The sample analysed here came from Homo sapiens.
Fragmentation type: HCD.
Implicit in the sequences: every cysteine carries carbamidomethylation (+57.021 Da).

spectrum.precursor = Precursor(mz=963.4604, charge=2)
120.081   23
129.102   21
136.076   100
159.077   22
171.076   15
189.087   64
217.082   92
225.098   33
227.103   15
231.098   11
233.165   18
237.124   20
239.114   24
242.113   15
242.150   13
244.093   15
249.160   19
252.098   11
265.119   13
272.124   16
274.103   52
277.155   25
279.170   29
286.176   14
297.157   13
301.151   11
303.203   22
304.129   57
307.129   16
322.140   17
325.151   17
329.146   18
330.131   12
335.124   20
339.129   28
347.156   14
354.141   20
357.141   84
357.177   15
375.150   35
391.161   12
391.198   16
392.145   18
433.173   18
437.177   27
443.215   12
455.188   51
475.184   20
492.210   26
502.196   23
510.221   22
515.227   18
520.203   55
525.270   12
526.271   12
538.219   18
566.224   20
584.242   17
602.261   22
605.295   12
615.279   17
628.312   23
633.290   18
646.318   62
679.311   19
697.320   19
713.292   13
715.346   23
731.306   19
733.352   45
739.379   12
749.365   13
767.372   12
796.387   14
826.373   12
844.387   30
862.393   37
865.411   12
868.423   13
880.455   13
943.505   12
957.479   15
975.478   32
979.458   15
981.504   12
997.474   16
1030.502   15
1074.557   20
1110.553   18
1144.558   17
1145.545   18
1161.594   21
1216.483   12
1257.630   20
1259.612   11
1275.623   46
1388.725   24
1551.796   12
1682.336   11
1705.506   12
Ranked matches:
#1 SEGTYLNSVIESHTEFI	0.99
PTMs: none; Calculated monoisotopic mass: 1924.9054 Da; Explained intensity: 56%; Protein's organism: Homo sapiens; Observed mass: 1924.906 Da
Fragment matches: 120.08 = Imm-F | 136.08 = Imm-Y | 159.08 = internal GT | 189.09 = a2 | 217.08 = b2 | 225.10 = internal SH | 231.10 = internal TE | 237.12 = internal TY-CO | 239.11 = internal HT | 249.16 = internal YL-CO | 265.12 = internal TY | 274.10 = b3 | 277.16 = internal YL | 279.17 = y2 | 301.15 = internal NSV | 304.13 = internal GTY-H2O | 322.14 = internal GTY | 347.16 = a4 | 354.14 = internal ESH | 357.14 = b4-H2O | 375.15 = b4 | 391.20 = internal YLN | 455.19 = internal ESHT | 510.22 = a5 | 515.23 = internal HTEF | 520.20 = b5-H2O | 538.22 = b5 | 628.31 = y5-H2O | 633.29 = b6-H2O | 646.32 = y5 | 715.35 = y6-H2O | 733.35 = y6 | 844.39 = y7-H2O | 862.39 = y7 | 957.48 = y8-H2O | 975.48 = y8 | 1074.56 = y9 | 1275.62 = y11